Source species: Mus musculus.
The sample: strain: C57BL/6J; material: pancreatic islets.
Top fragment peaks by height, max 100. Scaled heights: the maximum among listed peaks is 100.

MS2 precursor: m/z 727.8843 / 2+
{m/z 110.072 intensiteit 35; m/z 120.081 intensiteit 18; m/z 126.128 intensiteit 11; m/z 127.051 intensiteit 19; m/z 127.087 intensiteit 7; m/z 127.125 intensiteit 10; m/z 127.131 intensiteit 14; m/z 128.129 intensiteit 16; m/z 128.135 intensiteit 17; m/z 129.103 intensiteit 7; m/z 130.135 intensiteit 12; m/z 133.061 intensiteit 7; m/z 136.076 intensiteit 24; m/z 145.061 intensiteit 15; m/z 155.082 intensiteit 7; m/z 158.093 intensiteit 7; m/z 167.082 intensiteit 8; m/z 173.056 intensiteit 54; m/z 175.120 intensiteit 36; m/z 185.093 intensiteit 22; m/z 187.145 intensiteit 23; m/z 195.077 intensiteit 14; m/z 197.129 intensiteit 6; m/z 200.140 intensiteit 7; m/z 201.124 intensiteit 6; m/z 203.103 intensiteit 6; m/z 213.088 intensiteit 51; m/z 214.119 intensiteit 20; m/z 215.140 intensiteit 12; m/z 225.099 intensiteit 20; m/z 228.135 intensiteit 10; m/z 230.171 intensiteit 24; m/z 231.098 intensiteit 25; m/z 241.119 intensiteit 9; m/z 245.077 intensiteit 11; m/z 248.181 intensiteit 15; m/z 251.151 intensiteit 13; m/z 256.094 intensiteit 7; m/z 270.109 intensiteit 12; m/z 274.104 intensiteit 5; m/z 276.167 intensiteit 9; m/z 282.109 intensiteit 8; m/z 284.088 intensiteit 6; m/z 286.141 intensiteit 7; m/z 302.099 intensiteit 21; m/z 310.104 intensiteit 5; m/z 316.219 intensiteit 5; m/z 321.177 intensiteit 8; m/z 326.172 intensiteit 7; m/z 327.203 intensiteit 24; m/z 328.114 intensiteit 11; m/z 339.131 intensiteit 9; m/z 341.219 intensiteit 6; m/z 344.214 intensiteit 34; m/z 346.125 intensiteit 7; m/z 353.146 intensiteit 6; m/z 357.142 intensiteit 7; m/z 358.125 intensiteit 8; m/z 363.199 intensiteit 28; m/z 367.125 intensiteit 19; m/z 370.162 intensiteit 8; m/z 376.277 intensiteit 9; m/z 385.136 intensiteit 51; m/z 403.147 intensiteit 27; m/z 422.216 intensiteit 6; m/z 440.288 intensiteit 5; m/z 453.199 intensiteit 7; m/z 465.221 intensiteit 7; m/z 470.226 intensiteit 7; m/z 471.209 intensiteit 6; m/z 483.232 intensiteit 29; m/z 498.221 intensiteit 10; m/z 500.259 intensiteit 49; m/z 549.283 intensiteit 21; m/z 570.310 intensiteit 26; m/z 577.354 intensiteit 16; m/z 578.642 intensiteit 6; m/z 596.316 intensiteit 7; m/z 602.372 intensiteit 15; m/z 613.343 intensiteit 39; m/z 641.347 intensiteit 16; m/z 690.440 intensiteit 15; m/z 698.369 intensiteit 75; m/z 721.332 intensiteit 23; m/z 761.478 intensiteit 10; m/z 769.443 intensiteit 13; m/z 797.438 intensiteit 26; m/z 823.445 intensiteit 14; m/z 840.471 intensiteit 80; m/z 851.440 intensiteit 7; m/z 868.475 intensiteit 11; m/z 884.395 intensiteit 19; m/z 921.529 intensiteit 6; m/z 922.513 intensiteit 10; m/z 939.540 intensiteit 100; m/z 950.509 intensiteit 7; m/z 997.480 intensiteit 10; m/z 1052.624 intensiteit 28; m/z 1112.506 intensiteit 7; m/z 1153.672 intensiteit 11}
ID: GN(deam)ETIVNLIHSTR [99%]
Elemental formula: C61H103N19O22
Calculated monoisotopic mass: 1453.7525 Da
Precursor error: +1.1 ppm
Explained intensity: 54%
From protein: Carboxypeptidase E (Cpe, Q00493)
Position in protein: 138-150
Peak labels: y8 at 939.54, y7 at 840.47, b2 at 173.06, internal ET-H2O at 213.09, b4-H2O at 385.14, y4 at 500.26, y5 at 613.34, y1 at 175.12, imm. H at 110.07, y4-NH3 at 483.23, y3 at 363.20, y9 at 1052.62, b4 at 403.15, internal ET at 231.10, internal IVN at 327.20, internal TI-CO at 187.15, b3 at 302.10, internal VN at 214.12, internal HS at 225.10, a2 at 145.06, y7-NH3 at 823.45, internal IH at 251.15, internal TI at 215.14, internal N(deam)ET-H2O at 328.11, internal N(deam)E at 245.08, y10 at 1153.67, b5-H2O at 498.22, internal NL at 228.14, y8-NH3 at 922.51, y2 at 276.17, internal NL-CO at 200.14, internal N(deam)ET at 346.13, y5-NH3 at 596.32, y1-NH3 at 158.09, b3-H2O at 284.09, internal NLI at 341.22, y8-H2O at 921.53, internal ET-CO at 203.10, internal TI-H2O at 197.13, a3 at 274.10, internal IVNL at 440.29